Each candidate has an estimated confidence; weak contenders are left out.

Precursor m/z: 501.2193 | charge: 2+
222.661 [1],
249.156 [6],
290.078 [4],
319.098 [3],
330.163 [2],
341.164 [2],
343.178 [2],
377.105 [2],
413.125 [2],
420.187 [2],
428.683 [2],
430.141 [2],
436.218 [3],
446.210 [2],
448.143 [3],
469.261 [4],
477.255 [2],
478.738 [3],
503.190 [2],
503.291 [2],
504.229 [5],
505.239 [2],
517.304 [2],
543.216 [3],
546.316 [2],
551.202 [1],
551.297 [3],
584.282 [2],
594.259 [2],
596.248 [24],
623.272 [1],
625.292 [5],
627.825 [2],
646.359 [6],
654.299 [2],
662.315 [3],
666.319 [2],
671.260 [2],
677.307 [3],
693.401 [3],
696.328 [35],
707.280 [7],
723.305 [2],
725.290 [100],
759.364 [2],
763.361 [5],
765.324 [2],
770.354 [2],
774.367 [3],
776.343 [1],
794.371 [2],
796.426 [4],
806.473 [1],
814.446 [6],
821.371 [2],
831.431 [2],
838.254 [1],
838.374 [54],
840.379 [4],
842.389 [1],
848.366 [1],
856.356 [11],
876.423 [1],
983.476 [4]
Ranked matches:
  YLEC[Carbamidomethyl]SAMK - 98%
Calculated monoisotopic mass: 1000.4358 Da
Error: -11.7 ppm
Share of listed intensity explained: 53%
Backbone bonds with an ion: 4 of 7
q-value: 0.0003
Neutral mass: 1000.424 Da
Order not shown by the fragments: S5-K8
Identified fragments:
* 249.156 = a2
* 290.078 = internal EC[Carbamidomethyl]
* 436.218 = y4
* 596.248 = y5
* 707.280 = y6-H2O
* 725.290 = y6
* 838.374 = y7

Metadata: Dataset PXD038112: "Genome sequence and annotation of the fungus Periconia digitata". The biological source of the sample is Periconia digitata. Conditions of this sample: strain: Y3 (CNCM I-4278); material: mycelium. The digesting enzyme was trypsin. The spectra were recorded on timsTOF Pro.